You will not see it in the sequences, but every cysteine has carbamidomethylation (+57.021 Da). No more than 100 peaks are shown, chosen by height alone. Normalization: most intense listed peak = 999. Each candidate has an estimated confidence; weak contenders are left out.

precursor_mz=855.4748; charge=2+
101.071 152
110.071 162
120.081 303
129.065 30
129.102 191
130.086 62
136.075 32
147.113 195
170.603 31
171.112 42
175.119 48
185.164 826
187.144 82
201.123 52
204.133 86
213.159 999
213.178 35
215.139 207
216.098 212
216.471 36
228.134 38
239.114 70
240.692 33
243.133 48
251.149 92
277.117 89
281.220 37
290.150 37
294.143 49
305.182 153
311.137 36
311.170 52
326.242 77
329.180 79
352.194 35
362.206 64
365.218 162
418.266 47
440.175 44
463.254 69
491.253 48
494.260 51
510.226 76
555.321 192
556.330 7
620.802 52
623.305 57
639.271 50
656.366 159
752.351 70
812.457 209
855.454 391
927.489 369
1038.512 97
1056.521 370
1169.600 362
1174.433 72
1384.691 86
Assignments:
| m/z | ion |
|---|---|
| 101.071 | immonium Q |
| 110.071 | immonium H |
| 129.102 | y1-H2O |
| 130.086 | y1-NH3 |
| 147.113 | y1 |
| 185.164 | a2 |
| 187.144 | int LT-CO |
| 201.123 | int LS |
| 204.133 | y2 |
| 213.159 | b2 |
| 215.139 | int LT |
| 216.098 | int SQ |
| 239.114 | int TH |
| 243.133 | int LE |
| 251.149 | int HL |
| 305.182 | y3 |
| 311.170 | int LSQ-H2O |
| 326.242 | b3 |
| 329.180 | int LSQ |
| 352.194 | int THL |
| 418.266 | y4 |
| 555.321 | y5 |
| 556.330 | y5 13C |
| 656.366 | y6 |
| 812.457 | y8 |
| 927.489 | y9 |
| 1038.512 | y10-H2O |
| 1056.521 | y10 |
| 1169.600 | y11 |
| 1384.691 | y13 |
Putative peptide: VILSQLEN(+0.98)GVTHLTGK
Match confidence: firm
PTMs: deamidation on N8; Elemental formula: C75H128N20O25; Precursor error: -0.5 ppm; Bond coverage: 12 of 15; Measured neutral mass: 1708.935 Da

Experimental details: Conditions of this sample: material: cell pellet. Protein cleavage by trypsin. Spectra from Q Exactive.